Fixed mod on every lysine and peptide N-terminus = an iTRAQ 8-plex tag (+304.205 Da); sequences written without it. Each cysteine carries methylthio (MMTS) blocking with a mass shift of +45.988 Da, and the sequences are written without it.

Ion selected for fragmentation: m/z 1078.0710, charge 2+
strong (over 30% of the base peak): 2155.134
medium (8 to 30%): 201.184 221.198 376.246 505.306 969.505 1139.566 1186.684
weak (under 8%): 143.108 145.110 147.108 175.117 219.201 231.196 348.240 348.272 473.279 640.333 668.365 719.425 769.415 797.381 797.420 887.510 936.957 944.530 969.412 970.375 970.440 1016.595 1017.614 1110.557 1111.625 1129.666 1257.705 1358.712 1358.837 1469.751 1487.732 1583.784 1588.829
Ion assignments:
m/z 175.117: y1
m/z 473.279: y5
m/z 719.425: y7
m/z 1016.595: y10
m/z 1129.666: y11
m/z 1186.684: y12
m/z 376.246: b1
m/z 668.365: b3
m/z 1139.566: b8
m/z 1583.784: b12
m/z 1469.751: y15-H2O
m/z 2155.134: prec
Best candidate: AEYEGDGIPTVFVAVAGR - 0.99
Elemental formula: C90[13C]7H151N24[15N]O30
Theoretical neutral mass: 2154.1264 Da
Mass error: +0.5 ppm
Intensity explained: 56%
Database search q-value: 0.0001
Source protein: Bifunctional phosphoribosylaminoimidazole carboxylase/phosphoribosylaminoimidazole succinocarboxamide synthetase (PAICS, P22234)
Protein positions: 314-331
Stretches of unproven order: E2-Y3, E4-D6, P9-V11, A14-G17

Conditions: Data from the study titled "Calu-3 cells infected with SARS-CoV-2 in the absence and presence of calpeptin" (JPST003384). Sample species: Homo sapiens. The sample: strain: Calu-3; material: cells. Peptides were produced with trypsin as the protease. These spectra were measured on TripleTOF 5600.